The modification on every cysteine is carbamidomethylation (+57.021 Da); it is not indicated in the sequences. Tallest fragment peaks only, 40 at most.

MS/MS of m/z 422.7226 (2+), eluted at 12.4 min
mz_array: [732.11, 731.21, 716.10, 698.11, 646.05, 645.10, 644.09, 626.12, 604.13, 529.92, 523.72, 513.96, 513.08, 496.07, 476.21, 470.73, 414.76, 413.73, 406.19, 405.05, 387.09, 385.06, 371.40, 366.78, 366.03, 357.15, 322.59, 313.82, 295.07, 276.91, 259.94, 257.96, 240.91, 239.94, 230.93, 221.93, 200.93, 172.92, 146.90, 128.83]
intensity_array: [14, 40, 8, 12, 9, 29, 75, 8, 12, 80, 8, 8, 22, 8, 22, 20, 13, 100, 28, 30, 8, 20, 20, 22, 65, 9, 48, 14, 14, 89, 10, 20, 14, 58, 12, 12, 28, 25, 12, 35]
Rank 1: LSMQTHK
Est. probability: 0.99
Modified residues: none
Molecular formula: C35H61N11O11S
Precursor mass error: +4.0 ppm
Intensity explained: 47%
Order taken from the database: T5-H6
Explained peaks:
m/z 146.90: y1
m/z 172.92: a2
m/z 200.93: b2
m/z 322.59: y5^2
m/z 366.03: y6^2
m/z 385.06: y3
m/z 413.73: prec-H2O^2
m/z 496.07: y4-NH3
m/z 513.08: y4
m/z 513.96: y4+i
m/z 626.12: y5-H2O
m/z 644.09: y5
m/z 645.10: y5+i
m/z 698.11: b6
m/z 731.21: y6
m/z 732.11: y6+i

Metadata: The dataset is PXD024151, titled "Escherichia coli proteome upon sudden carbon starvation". Derived from Escherichia coli. The protease here was trypsin. Data were collected with CID fragmentation on LTQ Orbitrap Elite. MS2 resolution: low (0.5 m/z tolerance).